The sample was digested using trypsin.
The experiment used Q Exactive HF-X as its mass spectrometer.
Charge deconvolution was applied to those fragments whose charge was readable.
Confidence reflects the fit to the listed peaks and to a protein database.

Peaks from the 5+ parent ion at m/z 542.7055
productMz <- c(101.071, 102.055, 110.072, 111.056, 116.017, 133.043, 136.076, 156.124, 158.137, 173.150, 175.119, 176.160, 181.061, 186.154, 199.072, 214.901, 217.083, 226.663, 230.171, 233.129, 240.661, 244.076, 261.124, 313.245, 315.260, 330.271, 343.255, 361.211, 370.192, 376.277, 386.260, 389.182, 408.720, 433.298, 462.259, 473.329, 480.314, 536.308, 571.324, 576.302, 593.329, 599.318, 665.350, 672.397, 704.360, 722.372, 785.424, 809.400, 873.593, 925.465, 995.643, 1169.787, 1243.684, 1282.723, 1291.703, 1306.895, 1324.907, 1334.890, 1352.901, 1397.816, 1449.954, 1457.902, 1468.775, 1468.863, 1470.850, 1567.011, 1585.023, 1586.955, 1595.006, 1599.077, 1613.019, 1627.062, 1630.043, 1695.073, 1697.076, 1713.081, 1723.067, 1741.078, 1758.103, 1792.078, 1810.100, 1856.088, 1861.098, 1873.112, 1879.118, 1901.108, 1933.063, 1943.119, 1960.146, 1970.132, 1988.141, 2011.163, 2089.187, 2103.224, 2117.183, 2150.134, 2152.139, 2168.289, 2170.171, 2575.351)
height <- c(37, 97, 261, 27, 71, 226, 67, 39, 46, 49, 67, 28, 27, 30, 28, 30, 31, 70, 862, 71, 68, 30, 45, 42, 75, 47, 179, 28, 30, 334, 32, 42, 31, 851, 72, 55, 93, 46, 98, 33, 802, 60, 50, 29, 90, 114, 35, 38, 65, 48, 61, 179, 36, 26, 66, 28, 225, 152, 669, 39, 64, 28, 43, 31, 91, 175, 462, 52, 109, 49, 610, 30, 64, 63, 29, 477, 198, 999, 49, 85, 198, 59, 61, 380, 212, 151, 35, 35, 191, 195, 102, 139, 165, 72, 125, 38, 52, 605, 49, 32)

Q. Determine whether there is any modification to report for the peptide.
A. Yes (a TMT 6/10/11-plex tag on the N-terminus, a TMT 6/10/11-plex tag on K5, a TMT 6/10/11-plex tag on K6, carbamidomethylation on C10, carbamidomethylation on C13 and a TMT 6/10/11-plex tag on K15).

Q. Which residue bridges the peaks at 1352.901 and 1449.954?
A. The gap is 97.053, which matches proline (P), residue mass 97.053.

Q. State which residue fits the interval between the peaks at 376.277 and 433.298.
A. A difference of 57.021 is observed; it matches glycine (G), residue mass 57.021.

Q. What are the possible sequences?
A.
#1 [TMT6plex]-IHTGK[TMT6plex]K[TMT6plex]PYQC[Carbamidomethyl]SEC[Carbamidomethyl]GK[TMT6plex] 99%

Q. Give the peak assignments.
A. 101.071: imm. Q; 102.055: imm. E; 110.072: imm. H; 133.043: imm. C(cam); 136.076: imm. Y; 199.072: int(SE-18); 217.083: int(SE); 230.171: intact tag; 233.129: int(PY-28); 240.661: b2^2+; 261.124: int(PY); 315.260: a1; 343.255: b1; 376.277: y1; 389.182: int(PYQ); 433.298: y2; 480.314: b2; 576.302: y3-17; 593.329: y3; 704.360: y4-18; 722.372: y4; 809.400: y5; 873.593: int(TGK[TMT6plex]K[TMT6plex]); 995.643: b5; 1324.907: a6; 1334.890: b6-18; 1352.901: b6; 1449.954: b7; 1585.023: a8; 1595.006: b8-18; 1613.019: b8; 1713.081: a9; 1723.067: b9-18; 1741.078: b9; 1873.112: a10; 1901.108: b10; 1960.146: a11; 1970.132: b11-18; 1988.141: b11; 2089.187: a12; 2117.183: b12

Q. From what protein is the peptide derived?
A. Zinc finger protein OZF (ZNF146, Q15072), residues 261 to 275.